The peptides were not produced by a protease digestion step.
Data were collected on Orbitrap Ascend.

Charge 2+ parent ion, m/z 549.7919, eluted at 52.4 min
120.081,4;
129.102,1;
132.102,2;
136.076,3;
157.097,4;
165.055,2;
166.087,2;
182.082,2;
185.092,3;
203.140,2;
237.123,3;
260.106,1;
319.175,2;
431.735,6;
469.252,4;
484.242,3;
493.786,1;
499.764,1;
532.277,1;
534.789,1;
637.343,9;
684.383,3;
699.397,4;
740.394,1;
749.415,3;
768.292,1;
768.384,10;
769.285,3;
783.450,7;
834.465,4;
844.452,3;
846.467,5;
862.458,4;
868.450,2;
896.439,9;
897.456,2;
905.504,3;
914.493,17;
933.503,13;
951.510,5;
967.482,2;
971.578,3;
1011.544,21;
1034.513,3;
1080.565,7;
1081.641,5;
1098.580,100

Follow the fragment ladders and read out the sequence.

The 2+ precursor at m/z 549.7919 corresponds to a neutral mass of 1097.569 Da.

For the y series, read from the C-terminus and start from water plus a proton (19.018):
y1 166.087: +147.069 = F
y2 237.123: +71.036 = A
y? 684.383: +447.260 = a gap that this step does not resolve
y? 783.450: +99.067 = V
y? 914.493: +131.043 = M
y? 1011.544: +97.051 = P
Last y -> MH+ (whole peptide): 87.03 = S

b series, read from the N-terminus, starting from a proton (1.007):
b2 185.092: +184.085 = a gap that could be P + S
b? 699.397: +514.305 = a gap that this step does not resolve
b? 862.458: +163.061 = Y
b? 933.503: +71.045 = A
What remains between the final b ion and the whole peptide (MH+, less water)? 147.06 = F

Across the two ladders, b 699.397 to the complement of y 684.383: 284.20 = a gap that could be K + R

Reading, N- to C-terminus: SPMV[284.20]YAF (unresolved stretches are given as masses).

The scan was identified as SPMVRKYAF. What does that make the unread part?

Gap 284.20 -> RK (284.196)
Calculated mass 1097.569 Da; observed 1097.569 Da.

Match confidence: confident, 99%
Fragment matches: 120.08 = immonium F, 136.08 = immonium Y, 157.10 = a(2), 166.09 = y(1), 185.09 = b(2), 237.12 = y(2), 431.74 = b(7)(2+), 684.38 = y(5), 699.40 = b(6), 783.45 = y(6), 834.47 = a(7), 844.45 = b(7)-H2O, 862.46 = b(7), 897.46 = y(7)-NH3, 905.50 = a(8), 914.49 = y(7), 933.50 = b(8), 1011.54 = y(8), 1098.58 = parent